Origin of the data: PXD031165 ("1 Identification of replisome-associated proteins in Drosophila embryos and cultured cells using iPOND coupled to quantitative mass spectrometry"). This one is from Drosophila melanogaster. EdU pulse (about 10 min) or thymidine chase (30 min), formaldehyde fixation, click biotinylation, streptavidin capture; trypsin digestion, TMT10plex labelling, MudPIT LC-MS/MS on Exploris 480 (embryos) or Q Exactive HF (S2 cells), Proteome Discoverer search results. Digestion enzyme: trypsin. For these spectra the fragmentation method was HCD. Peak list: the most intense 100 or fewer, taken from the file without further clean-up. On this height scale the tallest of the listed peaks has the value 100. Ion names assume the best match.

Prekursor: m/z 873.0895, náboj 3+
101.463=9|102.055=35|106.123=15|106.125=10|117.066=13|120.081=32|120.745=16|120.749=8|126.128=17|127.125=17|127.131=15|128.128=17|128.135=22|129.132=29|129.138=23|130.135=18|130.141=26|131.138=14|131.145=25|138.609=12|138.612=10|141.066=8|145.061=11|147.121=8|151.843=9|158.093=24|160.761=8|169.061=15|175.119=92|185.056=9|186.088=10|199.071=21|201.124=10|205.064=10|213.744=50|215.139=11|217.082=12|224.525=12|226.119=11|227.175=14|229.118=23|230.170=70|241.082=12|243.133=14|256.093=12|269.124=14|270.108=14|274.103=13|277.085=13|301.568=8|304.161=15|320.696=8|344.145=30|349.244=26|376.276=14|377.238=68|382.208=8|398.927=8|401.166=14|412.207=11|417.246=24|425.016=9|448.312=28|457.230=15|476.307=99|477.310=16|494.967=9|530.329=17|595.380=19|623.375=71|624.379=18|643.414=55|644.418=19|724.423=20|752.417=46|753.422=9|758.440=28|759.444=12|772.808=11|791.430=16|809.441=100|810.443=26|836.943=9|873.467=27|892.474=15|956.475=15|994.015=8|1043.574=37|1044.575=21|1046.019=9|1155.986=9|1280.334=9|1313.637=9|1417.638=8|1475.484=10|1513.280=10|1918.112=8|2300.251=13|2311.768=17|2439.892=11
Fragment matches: {"102.055": "E immonium", "117.066": "internal SG-28", "120.081": "F immonium", "126.128": "reporter", "127.125": "reporter", "127.131": "reporter", "128.128": "reporter", "128.135": "reporter", "129.132": "reporter", "129.138": "reporter", "130.135": "reporter", "130.141": "reporter", "131.138": "reporter", "131.145": "reporter", "145.061": "internal SG", "158.093": "y1-17", "175.119": "y1", "199.071": "internal ES-18", "201.124": "internal LD-28", "205.064": "internal GM[Oxidation]", "215.139": "internal LE-28", "217.082": "internal ES", "227.175": "internal LL", "229.118": "internal LD", "230.170": "intact tag", "243.133": "internal LE", "256.093": "internal ESG-18", "274.103": "internal ESG", "277.085": "internal M[Oxidation]E", "304.161": "y2", "344.145": "internal LDD", "349.244": "a1", "377.238": "b1", "401.166": "internal GLDD", "417.246": "y3", "448.312": "a2", "457.230": "internal LDDL", "476.307": "b2", "477.310": "b2+i", "530.329": "y4", "595.380": "a3", "623.375": "b3", "624.379": "b3+i", "643.414": "y5", "644.418": "y5+i", "724.423": "a4", "752.417": "b4", "753.422": "b4+i", "758.440": "y6", "759.444": "y6+i", "791.430": "b5-18", "809.441": "b5", "810.443": "b5+i", "892.474": "b6-64", "956.475": "b6", "1043.574": "y9", "1044.575": "y9+i"}
Interpretation: [TMT6plex]-FVFEGM[Oxidation]EESGSEGLDDLLLER [99%]
Calculated mass: 2616.2468 Da
Precursor error: -0.1 ppm
Intensity explained: 75%
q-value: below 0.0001
Neutral mass: 2616.247 Da